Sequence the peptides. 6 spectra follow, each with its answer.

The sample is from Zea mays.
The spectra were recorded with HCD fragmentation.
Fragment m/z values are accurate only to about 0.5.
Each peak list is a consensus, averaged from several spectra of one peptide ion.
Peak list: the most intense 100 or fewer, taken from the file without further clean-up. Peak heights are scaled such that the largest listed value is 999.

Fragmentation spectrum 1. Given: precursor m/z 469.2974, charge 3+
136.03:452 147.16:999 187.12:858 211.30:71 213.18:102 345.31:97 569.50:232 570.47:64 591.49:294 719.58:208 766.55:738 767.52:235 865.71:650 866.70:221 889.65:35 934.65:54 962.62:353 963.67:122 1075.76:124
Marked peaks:
y1 +K	147.16
y5	569.50
y8 +KPA	865.71
b8	766.55
y5 M+1	570.47
b8 M+1	767.52
y8 M+1	866.70
Top hit: ALGEAVKPALPVLK 0.90
Calculated mass: 1404.8704 Da; Backbone bonds with an ion: 4 of 13; Organism: Zea mays

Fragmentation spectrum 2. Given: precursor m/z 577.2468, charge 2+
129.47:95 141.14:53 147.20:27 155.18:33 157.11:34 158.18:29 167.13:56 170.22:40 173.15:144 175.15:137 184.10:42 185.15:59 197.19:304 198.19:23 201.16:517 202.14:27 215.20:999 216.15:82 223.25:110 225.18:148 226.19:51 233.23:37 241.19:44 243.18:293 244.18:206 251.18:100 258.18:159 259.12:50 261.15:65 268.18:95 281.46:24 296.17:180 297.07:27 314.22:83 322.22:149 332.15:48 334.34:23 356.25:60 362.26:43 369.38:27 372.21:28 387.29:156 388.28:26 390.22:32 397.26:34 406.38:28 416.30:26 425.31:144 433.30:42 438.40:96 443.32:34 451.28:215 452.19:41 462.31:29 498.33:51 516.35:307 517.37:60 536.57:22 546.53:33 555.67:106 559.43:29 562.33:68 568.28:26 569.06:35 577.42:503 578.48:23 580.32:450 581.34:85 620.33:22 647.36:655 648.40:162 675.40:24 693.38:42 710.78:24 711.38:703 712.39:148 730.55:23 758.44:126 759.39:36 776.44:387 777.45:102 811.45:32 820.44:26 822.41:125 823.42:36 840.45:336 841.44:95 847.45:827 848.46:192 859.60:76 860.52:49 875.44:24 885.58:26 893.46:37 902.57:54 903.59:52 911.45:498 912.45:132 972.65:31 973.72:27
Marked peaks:
y1 +R	175.15
y2 +M(ox)	322.22
y3 +E	451.28
y4 +E	580.32
y5 +M	711.38
y6 +E	840.45
y7 +A	911.45
b2 +EL	243.18
b3 +A	314.22
b4 +E	443.32
y3-18	433.30
y4-18	562.33
y5-18	693.38
y6-18	822.41
y7-18	893.46
b2-18	225.18
b3-18	296.17
b4-18	425.31
a2	215.20
a6	675.40
y3 M+1	452.19
y4 M+1	581.34
y5 M+1	712.39
y6 M+1	841.44
y7 M+1	912.45
Top hit: ELAEMEEM(ox)R 0.99
Calculated mass: 1152.4791 Da; Backbone bonds with an ion: 7 of 8

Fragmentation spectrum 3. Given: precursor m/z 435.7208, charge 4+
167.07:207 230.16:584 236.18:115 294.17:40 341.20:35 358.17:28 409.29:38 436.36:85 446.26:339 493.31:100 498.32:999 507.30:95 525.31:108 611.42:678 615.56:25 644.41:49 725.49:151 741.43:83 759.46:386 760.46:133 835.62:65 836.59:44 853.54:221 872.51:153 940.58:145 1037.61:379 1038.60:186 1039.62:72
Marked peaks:
y4	498.32
y5 +L	611.42
y7 +EL	853.54
y8 +S	940.58
y9 +P	1037.61
y2-18	294.17
a2	230.16
y9 M+1	1038.60
Top hit: AWPHPNPSELLDAHR 0.90
Calculated mass: 1738.8540 Da; Backbone bonds with an ion: 5 of 14

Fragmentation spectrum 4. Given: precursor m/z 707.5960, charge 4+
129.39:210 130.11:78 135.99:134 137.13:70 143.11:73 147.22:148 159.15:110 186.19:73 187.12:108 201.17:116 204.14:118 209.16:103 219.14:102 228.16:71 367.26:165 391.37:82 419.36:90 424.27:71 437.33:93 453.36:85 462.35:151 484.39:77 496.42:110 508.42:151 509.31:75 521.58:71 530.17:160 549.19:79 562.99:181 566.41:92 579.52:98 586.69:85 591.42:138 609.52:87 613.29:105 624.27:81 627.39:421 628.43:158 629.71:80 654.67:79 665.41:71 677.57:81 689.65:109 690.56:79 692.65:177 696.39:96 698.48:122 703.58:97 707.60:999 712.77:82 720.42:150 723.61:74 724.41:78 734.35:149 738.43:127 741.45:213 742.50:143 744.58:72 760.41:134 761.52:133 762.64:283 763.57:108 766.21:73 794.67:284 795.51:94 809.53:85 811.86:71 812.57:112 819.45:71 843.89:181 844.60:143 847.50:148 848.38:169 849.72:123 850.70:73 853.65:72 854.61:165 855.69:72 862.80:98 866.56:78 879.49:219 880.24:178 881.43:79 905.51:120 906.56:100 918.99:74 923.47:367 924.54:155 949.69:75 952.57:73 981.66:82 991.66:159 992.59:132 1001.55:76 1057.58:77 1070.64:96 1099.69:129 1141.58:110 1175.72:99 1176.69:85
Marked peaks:
y1 +K	147.22
y2 +G	204.14
y3 +Y	367.26
y5 +PY	627.39
y6 +N	741.45
y7 +I	854.61
y8 +H	991.66
y8^2+	496.42
y10 +AL	1175.72
y12^2+ +HA	692.65
y13^2+ +M(ox)	766.21
y14^2+ +G	794.67
y16^2+ +AV	879.49
y18^2+ +GF	981.66
b2 +EA	201.17
b4 +VH	437.33
b5 +A	508.42
b7 +TE	738.43
b8 +Q	866.56
b9 +G	923.47
b9^2+	462.35
b10 +F	1070.64
b11 +A	1141.58
b17^2+	862.80
b18^2+ +L	918.99
y2-18	186.19
y6-17	724.41
b7-18	720.42
b9-18	905.51
b17-18^2+	853.65
Imm-Y	135.99
y5 M+1	628.43
y7 M+1	855.69
b9 M+1	924.54
y10 M+1	1176.69
Top hit: EAVHATEQGFAVGM(ox)HAALHINPYYGK 0.99
Calculated mass: 2826.3548 Da; Backbone bonds with an ion: 20 of 25; Organism: Zea mays

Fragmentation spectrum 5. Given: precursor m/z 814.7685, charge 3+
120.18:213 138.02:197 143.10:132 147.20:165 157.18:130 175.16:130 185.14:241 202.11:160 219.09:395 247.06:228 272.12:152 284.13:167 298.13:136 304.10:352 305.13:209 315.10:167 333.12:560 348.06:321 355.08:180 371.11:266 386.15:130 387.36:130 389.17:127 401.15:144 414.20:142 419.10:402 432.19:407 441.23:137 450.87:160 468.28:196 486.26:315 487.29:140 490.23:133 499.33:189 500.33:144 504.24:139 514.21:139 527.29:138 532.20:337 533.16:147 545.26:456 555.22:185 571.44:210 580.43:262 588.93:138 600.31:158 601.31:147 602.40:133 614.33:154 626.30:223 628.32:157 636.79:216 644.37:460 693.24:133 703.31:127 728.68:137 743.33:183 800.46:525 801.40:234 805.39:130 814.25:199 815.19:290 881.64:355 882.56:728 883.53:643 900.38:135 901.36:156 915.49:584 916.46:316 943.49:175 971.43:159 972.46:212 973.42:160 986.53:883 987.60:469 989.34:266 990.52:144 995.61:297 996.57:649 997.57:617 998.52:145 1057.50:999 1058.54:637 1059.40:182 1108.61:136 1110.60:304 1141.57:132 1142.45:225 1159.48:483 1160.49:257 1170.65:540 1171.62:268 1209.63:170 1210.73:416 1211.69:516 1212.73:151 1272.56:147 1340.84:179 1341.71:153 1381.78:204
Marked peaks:
y1 +K	147.20
y3 +GE	333.12
y4 +V	432.19
y5 +L	545.26
y6 +V	644.37
y7 +V	743.33
y8 +G	800.46
y9 +D	915.49
y10 +A	986.53
y11 +A	1057.50
y12 +L	1170.65
y14 +GI	1340.84
b2 +AM(ox)	219.09
b3 +E	348.06
b4 +A	419.10
b5 +I	532.20
b7 +GN	703.31
b11	989.34
b13 +LG	1159.48
b13^2+	580.43
b14 +I	1272.56
b14^2+	636.79
b15^2+ +L	693.24
y3-18	315.10
y4-18	414.20
y5-18	527.29
y6-18	626.30
b5-18	514.21
b10-17	901.36
a5	504.24
b4-18 or y8^2+	401.15
b10-18 or b20^2+	900.38
b5 M+1	533.16
y8 M+1	801.40
y9 M+1	916.46
y10 M+1	987.60
b11 M+1	990.52
y11 M+1	1058.54
b13 M+1	1160.49
y12 M+1	1171.62
y14 M+1	1341.71
Top hit: AM(ox)EAIGNAGSALGILAADGVVLVGEK 0.99
Calculated mass: 2441.2836 Da; Backbone bonds with an ion: 19 of 25

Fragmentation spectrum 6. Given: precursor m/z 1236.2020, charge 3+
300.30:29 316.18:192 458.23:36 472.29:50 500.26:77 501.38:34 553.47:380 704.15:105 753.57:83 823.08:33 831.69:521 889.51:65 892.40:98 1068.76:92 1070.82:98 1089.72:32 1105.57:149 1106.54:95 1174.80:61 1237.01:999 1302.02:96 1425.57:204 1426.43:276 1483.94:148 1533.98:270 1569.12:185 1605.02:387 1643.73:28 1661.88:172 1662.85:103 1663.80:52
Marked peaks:
y7	892.40
y12^2+	704.15
y13^2+ +V	753.57
y15 +GV	1661.88
y15^2+	831.69
y19^2+	1068.76
y29^2+	1569.12
b3 +DAE	316.18
b5 +AL	500.26
y15-18	1643.73
a5	472.29
y9^2+ or b11^2+	553.47
y9 or b11	1105.57
y24^2+ or b26^2+	1302.02
b15-18 or y26^2+	1425.57
b5 M+1	501.38
y15 M+1	1662.85
Top hit: DAEALAATDSC(cam)SGHGQVFLDGVVGEDGRPGC(cam)EC(cam)NR 0.90
Calculated mass: 3705.5842 Da; Backbone bonds with an ion: 8 of 34